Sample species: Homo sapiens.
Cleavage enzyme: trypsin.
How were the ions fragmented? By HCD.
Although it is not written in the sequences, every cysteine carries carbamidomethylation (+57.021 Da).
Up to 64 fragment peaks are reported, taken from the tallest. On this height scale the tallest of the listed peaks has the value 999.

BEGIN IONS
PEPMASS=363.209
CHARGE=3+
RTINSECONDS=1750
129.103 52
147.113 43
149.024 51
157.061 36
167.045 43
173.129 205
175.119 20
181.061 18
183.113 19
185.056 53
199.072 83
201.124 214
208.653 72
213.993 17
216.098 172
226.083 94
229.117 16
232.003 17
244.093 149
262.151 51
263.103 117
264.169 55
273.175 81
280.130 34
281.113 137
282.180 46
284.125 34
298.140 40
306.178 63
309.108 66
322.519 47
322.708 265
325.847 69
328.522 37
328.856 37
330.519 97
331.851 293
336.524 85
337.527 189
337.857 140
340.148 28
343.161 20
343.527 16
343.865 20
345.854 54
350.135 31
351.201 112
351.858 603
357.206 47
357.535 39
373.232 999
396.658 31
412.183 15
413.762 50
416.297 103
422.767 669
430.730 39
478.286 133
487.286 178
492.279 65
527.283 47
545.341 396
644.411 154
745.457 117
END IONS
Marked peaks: 147.113 is y1 +K, 416.297 is y3 +LR, 208.653 is y3(2+), 545.341 is y4 +E, 273.175 is y4(2+), 644.411 is y5 +V, 322.708 is y5(2+), 745.457 is y6 +T, 373.232 is y6(2+), 422.767 is y7(2+) +V, 282.180 is y7(3+), 487.286 is y8(2+) +E, 244.093 is b2 +NE, 343.161 is b3 +V, 129.103 is y1-18, 264.169 is y4-18(2+), 413.762 is y7-18(2+), 478.286 is y8-18(2+), 226.083 is b2-18, 216.098 is a2, 357.206 is parent-18(3+), 357.535 is parent-17(3+), 173.129 is internal VT-28, 183.113 is internal VT-18, 201.124 is internal VT, 229.117 is internal EV
Assignment: NEVTVELRK
Chance of being right: 99%
PTMs: none
Theoretical neutral mass: 1086.6033 Da
Backbone bonds with an ion: 7 of 8
From protein: Importin subunit alpha-4 (KPNA3, O00505)
Position in protein: 30-38
Precursor neutral mass: 1086.605 Da